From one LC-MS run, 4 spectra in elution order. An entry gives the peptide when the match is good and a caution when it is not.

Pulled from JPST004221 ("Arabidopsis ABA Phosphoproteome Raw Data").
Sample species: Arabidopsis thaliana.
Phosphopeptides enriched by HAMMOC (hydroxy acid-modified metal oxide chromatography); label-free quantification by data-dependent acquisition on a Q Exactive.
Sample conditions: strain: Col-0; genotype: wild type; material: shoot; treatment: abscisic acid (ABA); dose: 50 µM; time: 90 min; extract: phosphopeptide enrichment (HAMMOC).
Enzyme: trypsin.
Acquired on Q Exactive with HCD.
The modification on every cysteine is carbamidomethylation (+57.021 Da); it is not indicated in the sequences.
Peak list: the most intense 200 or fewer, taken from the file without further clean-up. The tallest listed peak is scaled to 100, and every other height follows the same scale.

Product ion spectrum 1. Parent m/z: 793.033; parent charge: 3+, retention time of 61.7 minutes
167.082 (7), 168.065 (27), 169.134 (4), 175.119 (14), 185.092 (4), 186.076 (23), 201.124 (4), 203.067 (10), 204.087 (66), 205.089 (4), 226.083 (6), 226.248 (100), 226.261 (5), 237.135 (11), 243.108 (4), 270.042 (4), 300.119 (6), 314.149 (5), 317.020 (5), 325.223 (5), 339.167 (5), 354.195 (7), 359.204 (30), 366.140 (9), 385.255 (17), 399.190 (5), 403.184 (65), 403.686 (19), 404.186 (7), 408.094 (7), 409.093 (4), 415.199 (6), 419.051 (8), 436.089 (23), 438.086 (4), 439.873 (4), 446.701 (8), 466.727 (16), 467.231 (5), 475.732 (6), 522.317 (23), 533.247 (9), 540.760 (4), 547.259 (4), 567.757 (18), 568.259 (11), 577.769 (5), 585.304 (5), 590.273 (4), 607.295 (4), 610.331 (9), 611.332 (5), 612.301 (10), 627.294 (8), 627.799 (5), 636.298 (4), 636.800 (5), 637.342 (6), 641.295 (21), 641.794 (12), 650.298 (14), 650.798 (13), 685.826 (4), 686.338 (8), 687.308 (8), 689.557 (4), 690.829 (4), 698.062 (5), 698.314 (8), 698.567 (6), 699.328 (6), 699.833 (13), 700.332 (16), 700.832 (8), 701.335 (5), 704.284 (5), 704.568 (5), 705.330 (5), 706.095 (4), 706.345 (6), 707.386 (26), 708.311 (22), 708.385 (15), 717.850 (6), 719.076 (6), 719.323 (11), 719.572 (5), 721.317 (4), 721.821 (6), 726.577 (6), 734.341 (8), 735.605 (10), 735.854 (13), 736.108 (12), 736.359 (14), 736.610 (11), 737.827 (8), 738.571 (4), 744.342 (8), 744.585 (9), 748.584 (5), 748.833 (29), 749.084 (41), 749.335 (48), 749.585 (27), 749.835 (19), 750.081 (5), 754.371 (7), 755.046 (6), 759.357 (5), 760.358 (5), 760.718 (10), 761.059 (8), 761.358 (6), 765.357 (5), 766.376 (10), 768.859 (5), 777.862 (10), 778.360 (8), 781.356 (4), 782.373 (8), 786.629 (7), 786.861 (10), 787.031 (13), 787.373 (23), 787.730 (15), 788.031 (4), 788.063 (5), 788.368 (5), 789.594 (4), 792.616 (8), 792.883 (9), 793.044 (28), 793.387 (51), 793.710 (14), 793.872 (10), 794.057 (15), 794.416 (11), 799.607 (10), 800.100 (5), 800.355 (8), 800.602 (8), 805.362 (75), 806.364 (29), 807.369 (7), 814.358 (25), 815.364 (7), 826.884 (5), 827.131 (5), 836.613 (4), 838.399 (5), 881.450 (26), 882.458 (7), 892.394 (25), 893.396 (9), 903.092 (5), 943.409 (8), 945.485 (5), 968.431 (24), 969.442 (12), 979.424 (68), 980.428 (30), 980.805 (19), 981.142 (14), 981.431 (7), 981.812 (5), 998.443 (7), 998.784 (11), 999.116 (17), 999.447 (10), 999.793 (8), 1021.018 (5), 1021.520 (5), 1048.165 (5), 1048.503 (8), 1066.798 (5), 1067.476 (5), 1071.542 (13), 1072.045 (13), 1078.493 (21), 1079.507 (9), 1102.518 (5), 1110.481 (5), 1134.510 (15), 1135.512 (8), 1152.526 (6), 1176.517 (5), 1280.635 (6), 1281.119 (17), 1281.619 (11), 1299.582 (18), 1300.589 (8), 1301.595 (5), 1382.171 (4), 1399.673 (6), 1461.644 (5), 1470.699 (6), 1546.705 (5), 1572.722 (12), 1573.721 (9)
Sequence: SDPVKGDDPGPSFVSSPPAT(ph)PSR, almost certain
Elemental formula: C99H154N27O39P
Calculated mass: 2376.0635 Da
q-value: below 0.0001
Stretches of unproven order: S1-D2, K5-D7, P9-G10, P18-T20, P21-S22
Labelled peaks: 167.082 (internal PS-H2O) | 175.119 (y1) | 185.092 (internal PS) | 203.067 (b2) | 300.119 (b3) | 325.223 (internal PVK) | 339.167 (internal PGPS) | 354.195 (y7-H3PO4^2) | 359.204 (y3) | 399.190 (b4) | 403.184 (y7^2) | 403.686 (y7^2 iso1) | 404.186 (y7^2 iso2) | 446.701 (y8^2) | 533.247 (b11^2) | 567.757 (b12-H2O^2) | 568.259 (b12-H2O^2 iso1) | 585.304 (internal PGPSFV) | 610.331 (y6-H3PO4) | 611.332 (y6-H3PO4 iso1) | 612.301 (internal PVKGDD) | 641.295 (b13-H2O^2) | 641.794 (b13-H2O^2 iso1) | 650.298 (b13^2) | 650.798 (b13^2 iso1) | 690.829 (b14-H2O^2) | 699.328 (b7) | 699.833 (b14^2) | 700.332 (b14^2 iso1) | 700.832 (b14^2 iso2) | 701.335 (b14^2 iso3) | 705.330 (y13^2) | 707.386 (y7-H3PO4) | 708.311 (y6) | 708.385 (y7-H3PO4 iso1) | 734.341 (b15-H2O^2) | 777.862 (b16-H2O^2) | 778.360 (b16-H2O^2 iso1) | 782.373 (y15^2) | 786.861 (b16^2) | 787.031 (prec-H2O^3) | 805.362 (y7) | 806.364 (y7 iso1) | 807.369 (y7 iso2) | 814.358 (b8) | 815.364 (b8 iso1) | 826.884 (b17-NH3^2) | 881.450 (y9-H3PO4) | 882.458 (y9-H3PO4 iso1) | 892.394 (y8) | 893.396 (y8 iso1) | 968.431 (b10) | 969.442 (b10 iso1) | 979.424 (y9) | 980.428 (y9 iso1) | 981.431 (y9 iso2) | 1078.493 (y10) | 1134.510 (b12-H2O) | 1135.512 (b12-H2O iso1) | 1152.526 (b12) | 1299.582 (b13) | 1300.589 (b13 iso1) | 1301.595 (b13 iso2) | 1546.705 (y15-NH3) | 1572.722 (b16) | 1573.721 (b16 iso1)

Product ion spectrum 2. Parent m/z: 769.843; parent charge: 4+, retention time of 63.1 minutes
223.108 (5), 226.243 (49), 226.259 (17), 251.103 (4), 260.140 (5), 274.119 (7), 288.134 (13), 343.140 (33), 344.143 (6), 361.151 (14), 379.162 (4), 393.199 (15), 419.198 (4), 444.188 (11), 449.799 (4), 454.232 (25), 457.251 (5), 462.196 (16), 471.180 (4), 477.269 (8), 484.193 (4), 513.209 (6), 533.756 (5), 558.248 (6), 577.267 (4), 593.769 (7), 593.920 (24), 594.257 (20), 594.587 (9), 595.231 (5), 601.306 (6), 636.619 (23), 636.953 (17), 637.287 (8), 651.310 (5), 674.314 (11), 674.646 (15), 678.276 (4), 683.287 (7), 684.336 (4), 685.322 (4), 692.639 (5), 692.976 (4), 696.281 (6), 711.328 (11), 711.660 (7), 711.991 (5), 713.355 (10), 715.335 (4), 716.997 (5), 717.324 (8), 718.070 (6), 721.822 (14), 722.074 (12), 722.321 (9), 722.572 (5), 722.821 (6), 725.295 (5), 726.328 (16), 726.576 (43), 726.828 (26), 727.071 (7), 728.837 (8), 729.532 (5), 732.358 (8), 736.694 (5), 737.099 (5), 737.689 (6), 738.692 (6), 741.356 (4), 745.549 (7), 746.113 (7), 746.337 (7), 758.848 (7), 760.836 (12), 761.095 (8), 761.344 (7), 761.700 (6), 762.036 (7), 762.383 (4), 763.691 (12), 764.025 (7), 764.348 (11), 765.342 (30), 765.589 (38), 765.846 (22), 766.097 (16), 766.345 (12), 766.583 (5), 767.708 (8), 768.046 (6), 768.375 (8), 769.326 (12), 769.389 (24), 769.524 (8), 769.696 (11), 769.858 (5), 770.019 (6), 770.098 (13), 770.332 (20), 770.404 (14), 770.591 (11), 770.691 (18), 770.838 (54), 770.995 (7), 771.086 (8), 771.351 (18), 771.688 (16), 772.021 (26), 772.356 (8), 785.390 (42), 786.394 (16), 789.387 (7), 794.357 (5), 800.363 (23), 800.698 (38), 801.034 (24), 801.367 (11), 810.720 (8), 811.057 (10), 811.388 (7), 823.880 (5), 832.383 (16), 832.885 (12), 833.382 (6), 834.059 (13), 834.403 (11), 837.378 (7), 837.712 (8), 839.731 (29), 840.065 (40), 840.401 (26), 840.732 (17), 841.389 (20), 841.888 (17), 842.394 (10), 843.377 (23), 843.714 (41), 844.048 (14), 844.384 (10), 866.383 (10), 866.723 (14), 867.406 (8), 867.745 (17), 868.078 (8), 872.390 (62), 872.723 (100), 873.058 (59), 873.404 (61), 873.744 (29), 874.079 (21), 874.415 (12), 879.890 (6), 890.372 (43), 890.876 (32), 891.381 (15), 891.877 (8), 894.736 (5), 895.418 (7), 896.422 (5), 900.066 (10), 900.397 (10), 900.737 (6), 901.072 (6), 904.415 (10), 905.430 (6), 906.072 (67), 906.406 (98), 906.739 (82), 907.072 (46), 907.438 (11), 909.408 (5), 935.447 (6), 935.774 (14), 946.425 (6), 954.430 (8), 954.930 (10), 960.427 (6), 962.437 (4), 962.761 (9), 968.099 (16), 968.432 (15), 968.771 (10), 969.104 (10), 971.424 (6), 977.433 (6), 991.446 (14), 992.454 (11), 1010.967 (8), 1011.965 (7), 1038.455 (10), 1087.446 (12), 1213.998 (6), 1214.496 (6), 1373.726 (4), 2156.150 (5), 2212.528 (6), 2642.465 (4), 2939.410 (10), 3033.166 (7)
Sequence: SSWTSESYQLKPQSS(ph)FSGSHPSGSPNAR, about even; or SSWTSESYQLKPQSSFS(ph)GSHPSGSPNAR, less likely; or SSWTSESYQLKPQS(ph)SFSGSHPSGSPNAR, less likely
Localization is not certain.
Labelled peaks for the leading candidate: 343.140 (b3-H2O) | 344.143 (b3-H2O iso1) | 361.151 (b3) | 379.162 (internal SYQ) | 393.199 (y8^2) | 444.188 (b4-H2O) | 457.251 (y4) | 462.196 (b4) | 533.756 (y11^2) | 577.267 (y12^2) | 593.920 (y17^3) | 594.257 (y17^3 iso1) | 594.587 (y17^3 iso2) | 601.306 (y6) | 636.619 (y18^3) | 636.953 (y18^3 iso1) | 637.287 (y18^3 iso2) | 674.314 (y19^3) | 674.646 (y19^3 iso1) | 678.276 (b6) | 685.322 (y14-H3PO4^2) | 716.997 (y20^3) | 725.295 (y14-H2O^2) | 726.328 (y26^4) | 726.576 (y26^4 iso1) | 726.828 (y26^4 iso2) | 728.837 (y15-H3PO4^2) | 765.342 (prec-H2O^4) | 765.589 (prec-NH3^4) | 765.846 (prec-NH3^4 iso1) | 766.097 (prec-NH3^4 iso2) | 766.345 (prec-NH3^4 iso3) | 785.390 (y8) | 786.394 (y8 iso1) | 800.363 (y22^3) | 800.698 (y22^3 iso1) | 801.034 (y22^3 iso2) | 801.367 (y22^3 iso3) | 841.389 (y17-H3PO4^2) | 841.888 (y17-H3PO4^2 iso1) | 842.394 (y17-H3PO4^2 iso2) | 843.377 (y23^3) | 843.714 (y23^3 iso1) | 844.048 (y23^3 iso2) | 844.384 (y23^3 iso3) | 872.390 (y24^3) | 872.723 (y24^3 iso1) | 873.058 (y24^3 iso2) | 890.372 (y17^2) | 890.876 (y17^2 iso1) | 891.381 (y17^2 iso2) | 891.877 (y17^2 iso3) | 905.430 (y9-NH3) | 906.072 (y25^3) | 906.406 (y25^3 iso1) | 906.739 (y25^3 iso2) | 907.072 (y25^3 iso3) | 954.430 (y18^2) | 954.930 (y18^2 iso1) | 1010.967 (y19^2)

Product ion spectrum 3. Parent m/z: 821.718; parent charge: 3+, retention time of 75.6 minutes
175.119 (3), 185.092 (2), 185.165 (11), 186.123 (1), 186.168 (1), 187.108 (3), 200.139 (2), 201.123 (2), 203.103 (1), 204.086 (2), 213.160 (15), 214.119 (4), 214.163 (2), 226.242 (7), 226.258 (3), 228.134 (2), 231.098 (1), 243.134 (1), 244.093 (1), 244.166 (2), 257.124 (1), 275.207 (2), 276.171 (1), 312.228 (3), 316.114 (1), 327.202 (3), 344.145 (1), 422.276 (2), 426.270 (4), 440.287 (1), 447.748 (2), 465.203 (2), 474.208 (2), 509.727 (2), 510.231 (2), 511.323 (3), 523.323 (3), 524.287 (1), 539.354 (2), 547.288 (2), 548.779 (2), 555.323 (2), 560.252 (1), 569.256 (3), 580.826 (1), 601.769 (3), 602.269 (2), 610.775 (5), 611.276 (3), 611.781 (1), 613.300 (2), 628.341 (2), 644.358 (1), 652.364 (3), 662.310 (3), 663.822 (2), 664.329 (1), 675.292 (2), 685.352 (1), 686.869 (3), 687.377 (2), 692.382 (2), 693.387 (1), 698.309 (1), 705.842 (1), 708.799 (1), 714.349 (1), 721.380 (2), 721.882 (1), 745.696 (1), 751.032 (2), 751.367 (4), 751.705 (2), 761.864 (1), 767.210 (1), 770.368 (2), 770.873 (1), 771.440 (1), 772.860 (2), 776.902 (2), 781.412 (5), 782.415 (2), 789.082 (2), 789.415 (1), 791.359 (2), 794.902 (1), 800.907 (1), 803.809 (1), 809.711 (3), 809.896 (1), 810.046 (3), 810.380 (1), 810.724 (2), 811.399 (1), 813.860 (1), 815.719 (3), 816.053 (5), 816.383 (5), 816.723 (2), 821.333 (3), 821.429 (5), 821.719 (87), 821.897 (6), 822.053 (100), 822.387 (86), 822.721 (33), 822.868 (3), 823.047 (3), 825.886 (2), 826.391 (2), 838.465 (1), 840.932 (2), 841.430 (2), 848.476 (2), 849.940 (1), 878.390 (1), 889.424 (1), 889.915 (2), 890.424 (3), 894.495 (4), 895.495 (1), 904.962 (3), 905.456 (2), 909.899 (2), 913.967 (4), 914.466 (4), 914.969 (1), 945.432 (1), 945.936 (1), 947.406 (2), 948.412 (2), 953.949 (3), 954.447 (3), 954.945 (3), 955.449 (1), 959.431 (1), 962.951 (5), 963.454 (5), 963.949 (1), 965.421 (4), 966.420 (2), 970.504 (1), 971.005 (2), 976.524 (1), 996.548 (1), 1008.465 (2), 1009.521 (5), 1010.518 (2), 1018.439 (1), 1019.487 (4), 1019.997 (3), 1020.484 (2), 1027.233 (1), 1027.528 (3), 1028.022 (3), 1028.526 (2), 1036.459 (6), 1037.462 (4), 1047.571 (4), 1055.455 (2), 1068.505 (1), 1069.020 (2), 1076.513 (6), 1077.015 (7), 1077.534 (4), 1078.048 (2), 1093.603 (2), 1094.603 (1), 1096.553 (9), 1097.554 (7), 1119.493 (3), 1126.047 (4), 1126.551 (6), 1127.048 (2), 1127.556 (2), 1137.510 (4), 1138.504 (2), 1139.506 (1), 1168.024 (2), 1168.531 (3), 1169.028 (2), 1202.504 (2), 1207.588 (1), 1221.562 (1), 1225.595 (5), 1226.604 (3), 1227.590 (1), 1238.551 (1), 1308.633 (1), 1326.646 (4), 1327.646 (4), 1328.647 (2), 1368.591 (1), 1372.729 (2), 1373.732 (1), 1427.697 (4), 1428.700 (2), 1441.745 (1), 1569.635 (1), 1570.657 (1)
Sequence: KGDFVDESSATTESDLEETFKK, almost certain
Elemental formula: C105H163N25O43
Calculated mass: 2462.1337 Da
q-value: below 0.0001
Stretches of unproven order: D3-F4
Labelled peaks: 186.123 (b2) | 275.207 (y2) | 344.145 (internal VDE) | 422.276 (y3) | 447.748 (y7^2) | 474.208 (b9-H2O^2) | 509.727 (b10-H2O^2) | 510.231 (b10-H2O^2 iso1) | 523.323 (y4) | 547.288 (b5) | 548.779 (y9^2) | 560.252 (b11-H2O^2) | 569.256 (b11^2) | 610.775 (b12-H2O^2) | 611.276 (b12-H2O^2 iso1) | 611.781 (b12-H2O^2 iso2) | 613.300 (y10^2) | 652.364 (y5) | 662.310 (b6) | 663.822 (y11^2) | 664.329 (y11^2 iso1) | 675.292 (b13-H2O^2) | 705.842 (y12-NH3^2) | 714.349 (y12^2) | 781.412 (y6) | 782.415 (y6 iso1) | 791.359 (b7) | 815.719 (prec-H2O^3) | 816.053 (prec-H2O^3 iso1) | 816.383 (prec-H2O^3 iso2) | 816.723 (prec-H2O^3 iso3) | 821.719 (prec^3) | 822.053 (prec^3 iso1) | 822.387 (prec^3 iso2) | 822.721 (prec^3 iso3) | 878.390 (b8) | 894.495 (y7) | 895.495 (y7 iso1) | 947.406 (b9-H2O) | 948.412 (b9-H2O iso1) | 965.421 (b9) | 966.420 (b9 iso1) | 1008.465 (y18^2) | 1009.521 (y8) | 1010.518 (y8 iso1) | 1018.439 (b10-H2O) | 1036.459 (b10) | 1037.462 (b10 iso1) | 1096.553 (y9) | 1097.554 (y9 iso1) | 1119.493 (b11-H2O) | 1137.510 (b11) | 1138.504 (b11 iso1) | 1139.506 (b11 iso2) | 1168.024 (y21^2) | 1168.531 (y21^2 iso1) | 1169.028 (y21^2 iso2) | 1207.588 (y10-H2O) | 1225.595 (y10) | 1226.604 (y10 iso1) | 1238.551 (b12) | 1308.633 (y11-H2O) | 1326.646 (y11) | 1327.646 (y11 iso1) | 1328.647 (y11 iso2) | 1427.697 (y12) | 1428.700 (y12 iso1)

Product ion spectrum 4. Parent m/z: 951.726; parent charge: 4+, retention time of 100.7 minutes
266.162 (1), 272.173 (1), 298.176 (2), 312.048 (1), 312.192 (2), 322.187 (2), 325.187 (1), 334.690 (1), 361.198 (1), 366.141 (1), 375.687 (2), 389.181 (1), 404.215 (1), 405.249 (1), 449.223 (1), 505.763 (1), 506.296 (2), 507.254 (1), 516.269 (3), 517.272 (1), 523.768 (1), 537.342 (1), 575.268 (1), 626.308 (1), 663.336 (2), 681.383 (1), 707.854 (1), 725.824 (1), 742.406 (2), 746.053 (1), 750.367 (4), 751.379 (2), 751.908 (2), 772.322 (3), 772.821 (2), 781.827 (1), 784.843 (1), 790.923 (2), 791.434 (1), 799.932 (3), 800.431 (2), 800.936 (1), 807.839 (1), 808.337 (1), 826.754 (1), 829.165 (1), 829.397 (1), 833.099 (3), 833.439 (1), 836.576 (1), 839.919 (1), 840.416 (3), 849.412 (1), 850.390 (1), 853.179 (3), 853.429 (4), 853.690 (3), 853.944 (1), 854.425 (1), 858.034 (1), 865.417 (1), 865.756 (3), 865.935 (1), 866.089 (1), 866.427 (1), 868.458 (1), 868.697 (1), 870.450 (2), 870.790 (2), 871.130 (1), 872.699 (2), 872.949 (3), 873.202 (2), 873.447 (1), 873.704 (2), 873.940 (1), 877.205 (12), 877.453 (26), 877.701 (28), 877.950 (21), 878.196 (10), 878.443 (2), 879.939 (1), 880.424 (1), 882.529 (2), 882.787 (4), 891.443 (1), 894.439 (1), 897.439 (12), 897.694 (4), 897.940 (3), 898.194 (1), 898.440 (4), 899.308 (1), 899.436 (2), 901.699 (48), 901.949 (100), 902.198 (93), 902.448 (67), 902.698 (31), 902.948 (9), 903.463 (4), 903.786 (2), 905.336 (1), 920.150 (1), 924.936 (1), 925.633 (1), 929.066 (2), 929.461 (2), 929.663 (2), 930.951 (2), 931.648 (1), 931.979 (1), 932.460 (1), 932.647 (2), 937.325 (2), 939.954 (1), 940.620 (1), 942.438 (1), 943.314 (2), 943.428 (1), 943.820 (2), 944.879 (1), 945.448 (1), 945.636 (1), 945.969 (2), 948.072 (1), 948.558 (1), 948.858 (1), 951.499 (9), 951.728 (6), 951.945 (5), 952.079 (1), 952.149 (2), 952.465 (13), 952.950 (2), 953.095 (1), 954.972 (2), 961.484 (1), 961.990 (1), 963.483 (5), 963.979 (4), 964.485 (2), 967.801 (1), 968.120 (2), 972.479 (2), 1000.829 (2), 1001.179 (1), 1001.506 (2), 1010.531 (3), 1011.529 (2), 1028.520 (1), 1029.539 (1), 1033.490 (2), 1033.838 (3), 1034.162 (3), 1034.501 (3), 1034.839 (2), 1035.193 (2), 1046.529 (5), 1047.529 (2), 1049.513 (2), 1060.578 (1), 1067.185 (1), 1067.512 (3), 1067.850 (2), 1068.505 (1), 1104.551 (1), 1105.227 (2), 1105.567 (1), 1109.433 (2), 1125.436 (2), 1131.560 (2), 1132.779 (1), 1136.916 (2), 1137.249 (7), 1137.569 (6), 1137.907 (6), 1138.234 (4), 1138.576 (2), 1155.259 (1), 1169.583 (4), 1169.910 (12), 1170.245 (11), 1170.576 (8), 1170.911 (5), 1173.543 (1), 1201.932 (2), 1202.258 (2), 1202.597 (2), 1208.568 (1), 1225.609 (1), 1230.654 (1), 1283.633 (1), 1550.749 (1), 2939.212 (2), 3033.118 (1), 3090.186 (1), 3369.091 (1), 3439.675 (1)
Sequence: SLPPPIT(ph)PSPSISSTAHKPAISSTSGSQLFSFGHFR, less likely; or SLPPPITPS(ph)PSISSTAHKPAISSTSGSQLFSFGHFR, less likely
Localization is not certain.
Labelled peaks for the leading candidate: 298.176 (b3) | 322.187 (y2) | 375.687 (y6^2) | 449.223 (y7^2) | 505.763 (y8^2) | 516.269 (y4) | 517.272 (y4 iso1) | 663.336 (y5) | 750.367 (y6) | 865.417 (b8-H2O) | 880.424 (y7-NH3) | 897.439 (y7) | 901.699 (y34^4) | 901.949 (y34^4 iso1) | 902.198 (y34^4 iso2) | 902.448 (y34^4 iso3) | 951.728 (prec^4) | 954.972 (y18-NH3^2) | 963.483 (y18^2) | 963.979 (y18^2 iso1) | 964.485 (y18^2 iso2) | 1010.531 (y8) | 1011.529 (y8 iso1) | 1049.513 (b10-H2O) | 1067.185 (y30^3) | 1067.512 (b10) | 1131.560 (y21^2) | 1169.583 (y33^3) | 1169.910 (y33^3 iso1) | 1170.245 (y33^3 iso2) | 1170.576 (y33^3 iso3) | 1201.932 (y34^3) | 1202.258 (y34^3 iso1) | 1202.597 (y34^3 iso2) | 1208.568 (y10-NH3) | 1225.609 (y10)